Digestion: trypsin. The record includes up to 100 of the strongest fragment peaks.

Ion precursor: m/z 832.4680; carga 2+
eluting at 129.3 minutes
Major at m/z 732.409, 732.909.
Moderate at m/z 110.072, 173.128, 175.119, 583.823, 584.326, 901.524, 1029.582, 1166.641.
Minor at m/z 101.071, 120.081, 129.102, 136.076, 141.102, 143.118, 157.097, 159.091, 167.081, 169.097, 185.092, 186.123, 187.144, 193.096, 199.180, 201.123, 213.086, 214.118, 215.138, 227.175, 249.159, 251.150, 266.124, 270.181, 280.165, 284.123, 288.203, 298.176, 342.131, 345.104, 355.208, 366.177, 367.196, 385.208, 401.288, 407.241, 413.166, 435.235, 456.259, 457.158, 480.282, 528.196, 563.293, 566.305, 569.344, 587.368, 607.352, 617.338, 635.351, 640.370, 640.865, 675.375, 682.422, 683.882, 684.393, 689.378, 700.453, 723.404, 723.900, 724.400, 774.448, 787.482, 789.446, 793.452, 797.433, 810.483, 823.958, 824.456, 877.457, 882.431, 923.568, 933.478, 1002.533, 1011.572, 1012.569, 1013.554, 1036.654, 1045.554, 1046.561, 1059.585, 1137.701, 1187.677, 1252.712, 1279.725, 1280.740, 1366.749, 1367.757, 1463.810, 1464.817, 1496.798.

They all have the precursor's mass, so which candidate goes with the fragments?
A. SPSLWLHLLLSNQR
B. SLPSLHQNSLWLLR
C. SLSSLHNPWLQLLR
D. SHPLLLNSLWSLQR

It's B: SLPSLHQNSLWLLR. For the b and y ions, the match counts are 6 for A, 21 for B, 6 for C and 3 for D.

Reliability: 99%
Fragment ions: 175.119 y(1); 288.203 y(2); 401.288 y(3); 587.368 y(4); 700.453 y(5); 787.482 y(6); 901.524 y(7); 1029.582 y(8); 1166.641 y(9); 583.823 y(9)²⁺; 1279.725 y(10); 640.370 y(10)²⁺; 1366.749 y(11); 683.882 y(11)²⁺; 1463.810 y(12); 732.409 y(12)²⁺; 201.123 b(2); 298.176 b(3); 385.208 b(4); 635.351 b(6); 877.457 b(8); 1011.572 y(8)-H2O; 675.375 y(11)-NH3²⁺; 723.404 y(12)-H2O²⁺; 723.900 y(12)-NH3²⁺; 280.165 b(3)-H2O; 367.196 b(4)-H2O; 480.282 b(5)-H2O; 617.338 b(6)-H2O; 173.128 a(2); 270.181 a(3); 607.352 a(6); 823.958 parent-NH3²⁺; 157.097 PS-CO internal; 167.081 PS-H2O internal; 185.092 PS internal; 199.180 LL-CO internal; 227.175 LL internal; 251.150 LH internal; 266.124 HQ internal; 435.235 PSLH internal; 563.293 PSLHQ internal; 101.071 immonium Q; 110.072 immonium H; 159.091 immonium W; 584.326 y(9)²⁺+i; 724.400 y(12)-NH3²⁺+i; 732.909 y(12)²⁺+i; 824.456 parent-NH3²⁺+i; 1367.757 y(11)+i; 1464.817 y(12)+i